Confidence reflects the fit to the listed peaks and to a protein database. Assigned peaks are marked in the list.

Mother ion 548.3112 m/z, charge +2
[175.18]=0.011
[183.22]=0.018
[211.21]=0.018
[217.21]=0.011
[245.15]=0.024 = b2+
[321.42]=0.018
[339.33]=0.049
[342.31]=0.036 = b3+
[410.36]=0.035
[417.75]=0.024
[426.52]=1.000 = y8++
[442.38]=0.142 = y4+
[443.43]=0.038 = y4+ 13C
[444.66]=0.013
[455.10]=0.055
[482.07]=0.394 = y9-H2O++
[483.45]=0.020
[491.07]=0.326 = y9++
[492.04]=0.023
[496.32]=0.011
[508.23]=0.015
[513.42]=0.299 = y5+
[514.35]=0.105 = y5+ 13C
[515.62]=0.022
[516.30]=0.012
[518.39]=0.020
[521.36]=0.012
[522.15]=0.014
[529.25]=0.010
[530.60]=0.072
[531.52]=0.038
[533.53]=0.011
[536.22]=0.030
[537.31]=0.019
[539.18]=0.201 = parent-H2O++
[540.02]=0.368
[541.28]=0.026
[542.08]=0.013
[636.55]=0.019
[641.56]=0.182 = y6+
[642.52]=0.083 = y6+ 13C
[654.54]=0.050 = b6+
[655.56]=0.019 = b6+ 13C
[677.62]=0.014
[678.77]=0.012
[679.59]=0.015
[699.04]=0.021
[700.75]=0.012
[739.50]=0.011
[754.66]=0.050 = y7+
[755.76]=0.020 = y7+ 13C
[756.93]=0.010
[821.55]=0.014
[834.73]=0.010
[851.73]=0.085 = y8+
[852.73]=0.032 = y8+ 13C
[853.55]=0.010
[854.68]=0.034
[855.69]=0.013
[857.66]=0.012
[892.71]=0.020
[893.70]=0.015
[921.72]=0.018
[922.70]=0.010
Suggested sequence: DEPLKAPAVR (confidence 0.99)
Mods: none | Monoisotopic mass: 1094.6084 Da | Error: -0.5 ppm | Intensity explained: 71% | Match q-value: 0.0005

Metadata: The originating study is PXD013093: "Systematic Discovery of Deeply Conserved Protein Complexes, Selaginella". Sample species: Selaginella moellendorffii. The sample: run type: fraction series; material: green tissue; extract: native protein extract, size exclusion chromatography; fraction: SEC fraction 23. Digestion was done with trypsin. Spectra were acquired on Orbitrap Fusion Lumos. Expect fragment mass errors of up to 0.5 m/z.